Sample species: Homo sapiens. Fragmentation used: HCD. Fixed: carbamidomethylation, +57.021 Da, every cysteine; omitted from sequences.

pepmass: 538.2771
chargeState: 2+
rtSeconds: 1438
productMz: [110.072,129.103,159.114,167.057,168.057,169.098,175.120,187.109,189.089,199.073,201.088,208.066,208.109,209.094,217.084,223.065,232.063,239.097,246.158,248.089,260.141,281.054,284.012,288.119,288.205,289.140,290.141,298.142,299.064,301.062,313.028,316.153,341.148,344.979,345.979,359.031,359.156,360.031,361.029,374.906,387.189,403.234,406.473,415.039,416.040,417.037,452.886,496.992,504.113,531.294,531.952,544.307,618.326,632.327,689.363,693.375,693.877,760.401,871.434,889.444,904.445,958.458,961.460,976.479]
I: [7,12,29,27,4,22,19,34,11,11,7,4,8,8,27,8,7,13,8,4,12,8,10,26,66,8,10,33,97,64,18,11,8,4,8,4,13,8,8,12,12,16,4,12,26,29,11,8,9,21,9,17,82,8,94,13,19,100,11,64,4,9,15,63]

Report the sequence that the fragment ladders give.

Precursor at m/z 538.2771 and 2+, hence neutral mass 1074.540 Da.

y series (read from the C-terminus; start 19.018, water plus a proton):
y1 175.120: +156.102 = R
y2 288.205: +113.085 = L/I
y3 403.234: +115.029 = D
y4 531.294: +128.060 = Q
y5 618.326: +87.032 = S
y6 689.363: +71.037 = A
y7 760.401: +71.038 = A
y8 889.444: +129.043 = E
y9 976.479: +87.035 = S
Spacing between the final y ion and MH+: 99.07 = V

The b-ion series, read from the N-terminus, with a start of 1.007 (one proton):
b2 187.109: +186.102 = maybe S + V; order not shown
b3 316.153: +129.044 = E
b4 387.189: +71.036 = A

Peptide: VSEAASQDLR | calculated mass: 1074.531 Da. Caveat: nothing in these steps tells L from I.

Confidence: 99%
Ion assignments:
m/z 159.114: a2
m/z 169.098: b2-H2O
m/z 175.120: y1
m/z 187.109: b2
m/z 189.089: internal-SE-CO
m/z 199.073: internal-SE-H2O
m/z 201.088: internal-EA
m/z 217.084: internal-SE
m/z 288.119: internal-SEA
m/z 288.205: y2
m/z 298.142: b3-H2O
m/z 316.153: b3
m/z 359.156: internal-SEAA
m/z 387.189: b4
m/z 403.234: y3
m/z 531.294: y4
m/z 618.326: y5
m/z 689.363: y6
m/z 760.401: y7
m/z 871.434: y8-H2O
m/z 889.444: y8
m/z 958.458: y9-H2O
m/z 976.479: y9